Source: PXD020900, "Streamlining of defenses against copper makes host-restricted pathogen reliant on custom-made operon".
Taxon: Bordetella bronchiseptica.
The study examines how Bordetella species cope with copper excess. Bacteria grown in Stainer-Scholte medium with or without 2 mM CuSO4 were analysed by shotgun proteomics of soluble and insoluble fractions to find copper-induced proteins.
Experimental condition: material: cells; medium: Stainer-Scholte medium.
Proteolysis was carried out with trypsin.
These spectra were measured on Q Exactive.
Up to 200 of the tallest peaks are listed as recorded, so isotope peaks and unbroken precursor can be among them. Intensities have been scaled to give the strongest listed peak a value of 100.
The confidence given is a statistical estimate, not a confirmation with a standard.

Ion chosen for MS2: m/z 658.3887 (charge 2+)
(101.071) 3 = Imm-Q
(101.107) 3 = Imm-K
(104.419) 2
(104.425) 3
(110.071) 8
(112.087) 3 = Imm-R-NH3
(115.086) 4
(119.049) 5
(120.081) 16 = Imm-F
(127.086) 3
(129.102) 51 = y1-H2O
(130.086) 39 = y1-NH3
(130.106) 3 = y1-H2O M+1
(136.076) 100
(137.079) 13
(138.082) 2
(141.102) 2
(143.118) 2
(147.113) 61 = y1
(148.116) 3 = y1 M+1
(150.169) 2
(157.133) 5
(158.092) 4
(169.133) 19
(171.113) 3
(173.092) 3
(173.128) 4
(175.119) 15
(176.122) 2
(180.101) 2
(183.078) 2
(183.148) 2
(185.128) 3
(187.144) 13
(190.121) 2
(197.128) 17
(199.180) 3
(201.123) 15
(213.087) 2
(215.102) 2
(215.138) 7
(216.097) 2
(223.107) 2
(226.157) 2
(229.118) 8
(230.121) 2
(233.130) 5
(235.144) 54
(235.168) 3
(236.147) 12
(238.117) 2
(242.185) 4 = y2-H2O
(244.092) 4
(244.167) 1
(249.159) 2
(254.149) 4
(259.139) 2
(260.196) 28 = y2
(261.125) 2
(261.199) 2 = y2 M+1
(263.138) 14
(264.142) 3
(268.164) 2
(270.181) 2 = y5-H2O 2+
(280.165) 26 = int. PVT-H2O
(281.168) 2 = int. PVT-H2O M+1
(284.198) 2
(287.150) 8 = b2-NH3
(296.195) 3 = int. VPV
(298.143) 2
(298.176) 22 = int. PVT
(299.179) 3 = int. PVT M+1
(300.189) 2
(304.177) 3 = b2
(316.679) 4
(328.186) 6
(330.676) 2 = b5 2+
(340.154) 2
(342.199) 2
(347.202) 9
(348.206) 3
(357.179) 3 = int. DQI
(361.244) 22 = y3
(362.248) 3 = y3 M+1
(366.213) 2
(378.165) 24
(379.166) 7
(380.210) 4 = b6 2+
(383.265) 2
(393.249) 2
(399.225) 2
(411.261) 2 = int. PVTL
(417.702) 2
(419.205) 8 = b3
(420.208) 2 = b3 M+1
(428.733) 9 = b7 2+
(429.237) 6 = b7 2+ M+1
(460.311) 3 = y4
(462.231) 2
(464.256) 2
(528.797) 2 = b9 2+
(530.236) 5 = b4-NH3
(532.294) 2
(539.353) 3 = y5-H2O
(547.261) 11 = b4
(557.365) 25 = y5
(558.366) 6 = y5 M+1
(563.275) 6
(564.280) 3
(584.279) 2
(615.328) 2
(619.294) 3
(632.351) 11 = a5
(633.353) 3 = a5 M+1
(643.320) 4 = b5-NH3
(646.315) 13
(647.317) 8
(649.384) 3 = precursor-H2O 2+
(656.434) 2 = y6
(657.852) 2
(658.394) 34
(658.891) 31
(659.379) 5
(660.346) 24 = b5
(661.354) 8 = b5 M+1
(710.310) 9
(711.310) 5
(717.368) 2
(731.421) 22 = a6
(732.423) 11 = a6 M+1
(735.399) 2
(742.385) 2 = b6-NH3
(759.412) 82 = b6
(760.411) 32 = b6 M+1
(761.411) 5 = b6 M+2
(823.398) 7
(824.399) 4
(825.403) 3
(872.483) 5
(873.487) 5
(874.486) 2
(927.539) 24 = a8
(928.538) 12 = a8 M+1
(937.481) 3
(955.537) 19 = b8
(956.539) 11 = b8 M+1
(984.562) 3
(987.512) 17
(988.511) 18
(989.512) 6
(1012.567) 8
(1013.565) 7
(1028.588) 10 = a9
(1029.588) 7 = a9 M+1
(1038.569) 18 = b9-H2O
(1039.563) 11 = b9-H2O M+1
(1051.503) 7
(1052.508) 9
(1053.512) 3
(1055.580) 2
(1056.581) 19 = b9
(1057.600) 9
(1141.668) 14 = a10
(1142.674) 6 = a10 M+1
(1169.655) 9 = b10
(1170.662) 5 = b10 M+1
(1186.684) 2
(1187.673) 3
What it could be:
1. FRDQIVPVTLK (firm)
PTMs: none
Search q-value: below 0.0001
Measured neutral mass: 1314.763 Da